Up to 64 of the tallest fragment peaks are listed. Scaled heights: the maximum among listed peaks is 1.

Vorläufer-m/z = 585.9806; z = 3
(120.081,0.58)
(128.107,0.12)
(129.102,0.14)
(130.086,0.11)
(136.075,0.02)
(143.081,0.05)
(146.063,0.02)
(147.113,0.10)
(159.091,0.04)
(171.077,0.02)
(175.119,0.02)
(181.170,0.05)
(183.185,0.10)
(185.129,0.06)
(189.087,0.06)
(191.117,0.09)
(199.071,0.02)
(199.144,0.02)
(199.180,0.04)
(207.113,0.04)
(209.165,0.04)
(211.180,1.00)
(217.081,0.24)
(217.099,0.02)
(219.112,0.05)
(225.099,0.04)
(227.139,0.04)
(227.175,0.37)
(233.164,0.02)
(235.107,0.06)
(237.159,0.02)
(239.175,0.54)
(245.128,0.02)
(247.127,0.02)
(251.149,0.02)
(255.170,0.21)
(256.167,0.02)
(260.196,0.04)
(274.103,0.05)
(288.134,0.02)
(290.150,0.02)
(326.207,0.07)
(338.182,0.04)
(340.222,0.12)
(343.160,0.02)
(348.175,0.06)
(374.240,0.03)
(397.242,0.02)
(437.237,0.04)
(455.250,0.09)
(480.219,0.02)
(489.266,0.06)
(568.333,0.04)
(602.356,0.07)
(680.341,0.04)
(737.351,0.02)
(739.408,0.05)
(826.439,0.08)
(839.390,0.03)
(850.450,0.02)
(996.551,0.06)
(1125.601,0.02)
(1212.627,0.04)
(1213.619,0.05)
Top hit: (ac)-VLAAFSEGLSHLDNLK
Reliability: probable
Formula: C79H126N20O25; Calculated monoisotopic mass: 1754.9203 Da; Cleavages seen: 13 of 15; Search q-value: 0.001; Precursor neutral mass: 1754.920 Da
Matched peaks:
| m/z | ion |
|---|---|
| 120.081 | imm F |
| 129.102 | y1-H2O+ |
| 130.086 | y1-NH3+ |
| 147.113 | y1+ |
| 227.175 | a2+ |
| 237.159 | b2-H2O+ |
| 255.170 | b2+ |
| 256.167 | internal LAA |
| 260.196 | y2+ |
| 274.103 | internal SEG |
| 290.150 | internal AAF |
| 326.207 | b3+ |
| 338.182 | internal LSH |
| 343.160 | internal LDN |
| 374.240 | y3+ |
| 397.242 | b4+ |
| 480.219 | internal HLDN |
| 489.266 | y4+ |
| 602.356 | y5+ |
| 680.341 | y12++ |
| 739.408 | y6+ |
| 826.439 | y7+ |
| 996.551 | y9+ |
| 1125.601 | y10+ |
| 1212.627 | y11+ |

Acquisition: Proteolysis: trypsin. The measurements were made on Q Exactive.